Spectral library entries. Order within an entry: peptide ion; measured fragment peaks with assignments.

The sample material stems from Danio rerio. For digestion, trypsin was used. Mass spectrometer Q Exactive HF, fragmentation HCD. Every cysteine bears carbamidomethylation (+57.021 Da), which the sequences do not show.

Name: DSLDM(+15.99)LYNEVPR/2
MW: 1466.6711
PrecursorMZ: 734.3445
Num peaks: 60
110.072 460
120.081 999
128.114 135
129.103 435
130.087 306
134.959 129
136.076 555 imm. Y
143.082 161
147.113 454
157.061 152
159.078 164
159.092 329
173.129 197
175.071 136 a2
175.119 350 y1
178.053 340
187.145 394
199.181 508
201.124 223
203.068 184 b2
215.139 302
227.176 336
230.078 337
230.115 255
233.165 560
239.114 163
242.151 162
246.129 170
255.144 191 y2-NH3
261.161 180
272.125 280
272.170 862 y2
301.429 216
316.130 255
343.164 255 internal NEV
371.012 147
371.242 233 y3
417.235 171
431.175 157 b4
481.014 134
614.328 606 y5
654.321 270
683.146 203
725.917 323
777.388 801 y6
780.374 202
781.368 224
850.510 189
890.472 447 y7
939.442 347
940.425 214
978.578 198
1025.536 198
1037.505 233 y8
1052.527 277
1053.504 201
1088.547 345
1103.554 184
1152.523 378 y9
1240.543 199
Certainty: 0.99

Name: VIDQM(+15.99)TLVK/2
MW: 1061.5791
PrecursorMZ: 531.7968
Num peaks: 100
110.072 225
120.081 214
129.103 347 y1-H2O
129.113 29
130.087 127 y1-NH3
133.043 42
136.077 61
141.102 44
143.119 30
147.113 232 y1
157.134 82
158.093 26
159.092 26
169.098 45
171.078 30
171.113 30
173.129 149
175.119 155
183.114 58
185.093 118
185.146 47
185.165 999 a2
198.088 32
201.124 592
209.093 44
212.995 70
213.021 85
213.088 102
213.160 195 b2
215.140 68
216.099 59
217.135 33
219.150 43
221.129 32
226.121 33
229.120 79
242.186 27
244.094 37
244.132 31
245.129 38
246.128 39
246.183 62 y2
249.099 44
285.136 29
288.204 33
289.162 41
316.130 34
360.156 91
362.726 25
386.178 33
391.132 29 internal DQM(+15.99)
418.206 59
452.189 36
459.230 29
460.314 52 y4
473.792 82
474.166 51
482.265 31 y8++
487.709 162
492.176 48 internal DQM(+15.99)T
501.251 26
518.236 26
519.251 54
522.777 30
523.701 138
527.245 93
543.356 29
550.232 34
559.245 72
587.252 73
603.381 128
605.261 63
607.347 63 y5
619.313 30
651.299 39
671.407 56 y6-CH4SO
674.300 27
683.295 27
683.808 40
702.455 113
704.328 61 b6
718.372 30 y6-NH3
735.408 112 y6
740.373 42
786.437 402 y7-CH4SO
788.417 53
833.412 43 y7-NH3
837.423 83
849.521 111
850.433 776 y7
860.431 28
861.444 71
891.450 31
899.518 74 y8-CH4SO
916.416 79
962.488 34
963.529 101 y8
964.517 52
980.412 72
1053.473 26
Certainty: 0.99